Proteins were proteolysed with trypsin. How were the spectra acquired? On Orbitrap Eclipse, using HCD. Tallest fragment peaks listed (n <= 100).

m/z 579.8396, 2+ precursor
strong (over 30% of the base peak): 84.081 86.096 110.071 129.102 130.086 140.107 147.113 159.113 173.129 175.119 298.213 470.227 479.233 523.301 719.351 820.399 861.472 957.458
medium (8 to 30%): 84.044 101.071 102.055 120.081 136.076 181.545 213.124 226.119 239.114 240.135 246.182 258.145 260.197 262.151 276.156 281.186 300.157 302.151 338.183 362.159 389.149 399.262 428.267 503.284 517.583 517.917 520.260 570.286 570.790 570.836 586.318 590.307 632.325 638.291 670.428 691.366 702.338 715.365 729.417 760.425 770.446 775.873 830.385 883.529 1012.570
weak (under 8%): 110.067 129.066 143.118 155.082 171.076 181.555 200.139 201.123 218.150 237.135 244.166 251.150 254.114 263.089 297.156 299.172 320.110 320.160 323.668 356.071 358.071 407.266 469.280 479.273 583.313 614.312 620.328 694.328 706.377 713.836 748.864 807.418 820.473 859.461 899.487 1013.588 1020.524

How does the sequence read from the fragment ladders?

At charge 2+, a precursor m/z of 579.8396 gives a neutral mass of 1157.665 Da.

The y ions, taken from the C-terminus, build up from water plus a proton (19.018):
y1 147.113: +128.095 = K
y2 276.156: +129.043 = E
y4 503.284: +227.128 = possibly A + R, or L/I + N, or Q + V (order not shown)
y5 632.325: +129.041 = E
y6 760.425: +128.100 = K
y7 861.472: +101.047 = T
What remains between the final y ion and the whole peptide (MH+)? 297.20 = a gap, not read here

From the N-terminus, the b series, with one proton (1.007) as its origin:
b? 298.213: +297.206 = a gap, not read here
b? 399.262: +101.049 = T
b? 770.446: +371.184 = a gap, not read here
b? 883.529: +113.083 = L/I
b? 1012.570: +129.041 = E
Subtract the last b ion from the whole peptide (MH+, less water): 128.09 = K

Between the cleavages of b 770.446 and y 503.284, by the precursor mass: 114.05 = N

These steps get as far as {297.206}TKENLEK, leaving the gaps open. Each L may be isoleucine.

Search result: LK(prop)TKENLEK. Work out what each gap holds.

LK(prop) weighs 297.205, for the gap of 297.206.
Whole peptide: calculated 1157.666 Da, measured 1157.665.

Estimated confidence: 0.90
Peak assignments: E-H2O immonium (84.04), K-NH3 immonium (84.08), L/I immonium (86.10), E immonium (102.06), y_1-H2O (129.10), y_1-NH3 (130.09), y_1 (147.11), y_2-H2O (258.15), y_2 (276.16), b_2-NH3 (281.19), b_2 (298.21), b_3 (399.26), y_4 (503.28), y_8 2+ (523.30), precursor-H2O 2+ (570.84), y_5-H2O (614.31), y_5 (632.33), y_6 (760.43), b_6 (770.45), y_7 (861.47), b_7 (883.53), b_8 (1012.57)